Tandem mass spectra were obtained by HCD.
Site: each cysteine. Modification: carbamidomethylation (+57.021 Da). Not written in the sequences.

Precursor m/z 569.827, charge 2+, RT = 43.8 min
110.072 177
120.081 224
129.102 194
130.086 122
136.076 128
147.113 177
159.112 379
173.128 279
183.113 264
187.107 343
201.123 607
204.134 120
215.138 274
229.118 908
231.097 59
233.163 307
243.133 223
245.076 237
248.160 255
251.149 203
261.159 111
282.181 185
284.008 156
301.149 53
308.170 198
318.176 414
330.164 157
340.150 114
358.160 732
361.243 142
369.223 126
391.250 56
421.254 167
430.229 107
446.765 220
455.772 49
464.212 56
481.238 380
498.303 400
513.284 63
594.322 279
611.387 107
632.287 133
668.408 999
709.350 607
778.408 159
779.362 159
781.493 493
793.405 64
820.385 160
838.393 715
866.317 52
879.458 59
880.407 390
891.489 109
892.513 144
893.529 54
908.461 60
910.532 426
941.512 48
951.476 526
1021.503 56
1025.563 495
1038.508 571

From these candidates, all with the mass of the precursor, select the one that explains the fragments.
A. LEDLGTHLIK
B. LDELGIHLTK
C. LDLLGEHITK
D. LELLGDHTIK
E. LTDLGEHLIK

B.

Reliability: 99%
Marked peaks: 110.072 [imm(H)], 129.102 [y1-H2O], 130.086 [y1-NH3], 147.113 [y1], 201.123 [a2], 215.138 [int. LT], 229.118 [b2], 243.133 [int. EL], 245.076 [int. DE], 248.160 [y2], 251.149 [int. IH], 308.170 [int. GIH], 330.164 [a3], 340.150 [b3-H2O], 358.160 [b3], 361.243 [y3], 391.250 [y7++], 421.254 [int. LGIH], 446.765 [y8-H2O++], 455.772 [y8++], 498.303 [y4], 513.284 [y9++], 611.387 [y5], 668.408 [y6], 778.408 [b7], 781.493 [y7], 891.489 [b8], 910.532 [y8], 1025.563 [y9]